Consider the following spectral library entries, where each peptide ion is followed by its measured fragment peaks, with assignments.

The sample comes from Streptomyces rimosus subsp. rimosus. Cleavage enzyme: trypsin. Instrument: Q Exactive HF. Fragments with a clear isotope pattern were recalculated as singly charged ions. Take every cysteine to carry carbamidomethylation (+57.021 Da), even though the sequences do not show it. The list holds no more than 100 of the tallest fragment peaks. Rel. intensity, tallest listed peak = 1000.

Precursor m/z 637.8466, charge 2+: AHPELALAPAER
-----
88.040:27
90.055:23
101.072:135
102.056:39 "immonium E"
106.045:21
110.072:234 "immonium H"
115.087:20
120.081:90
129.066:17
129.103:119
130.086:28
136.076:37
136.087:53
141.066:42
141.102:19 "internal-AP-CO"
143.118:20
147.113:62
155.081:21
156.077:39
158.093:120 "y1-NH3+"
159.076:40
159.092:20
164.082:17
166.062:113
169.061:28
169.097:24 "internal-AP"
173.092:23 "internal-AE-CO"
173.128:27
175.119:167 "y1+"
177.088:92
181.109:169 "a2+"
183.150:36
185.128:23 "internal-LA"
185.165:19
186.088:147
187.071:30
191.083:35
192.077:198
199.071:20
199.108:39 "internal-PE-CO"
200.139:17
201.087:30 "internal-AE"
201.123:19
203.121:17
209.104:645 "b2+"
211.144:25
212.103:19
213.099:43
213.160:17
226.118:22
227.103:98 "internal-PE"
231.117:33
234.145:23
235.121:18 "internal-HP"
246.156:21
258.099:44
275.126:102
279.134:82
288.120:20
294.181:29
301.115:38
305.182:26
312.621:18
340.188:55 "internal-PEL"
372.154:42
389.183:22
394.669:32
411.222:43 "internal-PELA"
423.236:56
434.228:41
450.186:58
455.225:30 "y4-NH3+"
463.113:43
472.254:68 "y4+"
485.703:24
491.111:22
524.302:18
543.289:85 "y5+"
595.345:20 "internal-PELALA"
619.310:21
620.350:24
623.339:17
624.232:23
656.373:91 "y6+"
697.339:28
727.416:141 "y7+"
771.296:17
774.431:19
783.447:61
796.401:20
831.456:53
832.441:23
840.494:160 "y8+"
902.491:63
969.541:61 "y9+"
973.519:42
1066.590:1000 "y10+"
1088.547:37
1185.633:40 "y11-H2O+"
1255.620:37
-----
Confidence: 0.99

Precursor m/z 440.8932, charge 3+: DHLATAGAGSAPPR
-----
99.055:27
101.072:67 "internal-AG-CO"
102.055:33
104.053:35
110.072:405 "immonium H"
112.088:51 "immonium R-NH3"
113.071:30
115.087:43
116.071:27
120.081:62
129.066:60 "internal-AG"
129.103:160
130.087:61
131.082:49 "internal-SA-CO"
136.076:85
136.087:63
138.066:26
141.102:36 "internal-AP-CO"
143.118:97
145.061:39 "internal-GS"
147.113:109
155.082:43
157.108:26 "y1-H2O+"
157.134:90 "internal-LA-CO"
158.093:62 "y1-NH3+"
159.076:32 "internal-SA"
166.061:159
169.097:38 "internal-AP"
169.134:102
170.092:45
171.114:40
173.129:33
175.119:423 "y1+"
181.109:219
185.116:111 "y3++"
185.129:28 "internal-LA"
191.088:60
192.077:239
195.113:25 "internal-PP"
198.088:76
201.124:30
209.104:881
212.140:28
220.634:33 "y4++"
223.155:90 "internal-HL-CO"
225.099:39 "a2+"
229.131:45
236.067:25
251.151:87 "internal-HL"
253.094:335 "b2+"
255.143:60 "y2-NH3+"
267.150:41
272.172:185 "y2+"
296.150:53 "b6-H2O++"
304.667:64
314.175:49
322.188:129 "internal-HLA"
326.103:44
326.697:38
327.200:46
348.168:31 "b3-H2O+"
351.215:35 "y3-H2O+"
352.199:124 "y3-NH3+"
366.178:242 "b3+"
369.225:671 "y3+"
402.238:46
412.304:37
413.256:27
422.247:26
423.243:83
430.277:173
437.215:121 "b4+"
483.292:48
515.330:26
520.253:164 "b5-H2O+"
527.296:181 "y5+"
538.264:81 "b5+"
541.307:30
559.321:492
566.306:214 "y6-H2O+"
584.316:345 "y6+"
591.288:90 "b6-H2O+"
608.331:93
609.297:49 "b6+"
618.312:73
638.324:27 "y7-NH3+"
648.312:71 "b7-H2O+"
653.358:33
655.363:46
666.321:308 "b7+"
672.405:1000
675.360:28
694.358:37 "y8-H2O+"
712.370:26 "y8+"
737.354:38 "b8+"
766.395:38 "y9-NH3+"
794.377:49 "b9+"
809.464:377
881.431:76
1077.542:51
-----
Confidence: 0.99

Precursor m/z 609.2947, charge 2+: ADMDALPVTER
-----
84.045:54 "immonium E-H2O"
86.097:110 "immonium L/I"
102.056:24 "immonium E"
104.054:280 "immonium M"
105.066:25
106.045:21
110.072:64
115.087:23
120.081:12
128.107:46
129.103:21
139.086:19
141.066:43
153.102:32
157.098:13
158.093:20 "y1-NH3+"
159.077:59 "a2+"
171.113:23
173.129:69 "internal-VT-CO"
175.120:198 "y1+"
181.098:28
183.114:220 "internal-VT-H2O"
183.149:11
185.093:47
185.128:14 "internal-AL"
185.165:15
187.072:124 "b2+"
191.088:68
199.109:125
201.125:57 "internal-VT"
213.087:15
213.160:14
215.140:26
219.080:39 "internal-DM-CO"
227.103:97
238.156:20
239.140:15
247.076:97 "internal-DM"
255.135:22
256.167:20
258.109:34
284.161:117
298.140:42
300.156:65 "internal-DAL"
310.139:46
318.113:149 "b3+"
328.150:13
362.103:47 "internal-DMD"
371.194:14
373.136:54
373.257:111
388.184:31 "y3-NH3+"
405.211:36 "y3+"
415.129:32 "b4-H2O+"
431.196:10 "internal-MDAL"
433.140:96 "b4+"
459.165:17
486.160:11
488.285:47
501.202:21
504.178:53 "b5+"
504.279:21 "y4+"
528.763:22
544.206:17
584.303:49 "y5-NH3+"
601.333:976 "y5+"
618.866:15
619.322:88
690.362:350
714.416:213 "y6+"
746.389:11
785.454:199 "y7+"
798.395:16
801.391:28
819.405:192
848.531:18
900.481:222 "y8+"
916.459:1000
971.544:10
973.479:21
974.482:28
999.497:112
1017.501:108
1017.510:39
1031.520:44 "y9+"
1082.530:76
1118.569:23
1226.123:10
-----
Confidence: 0.99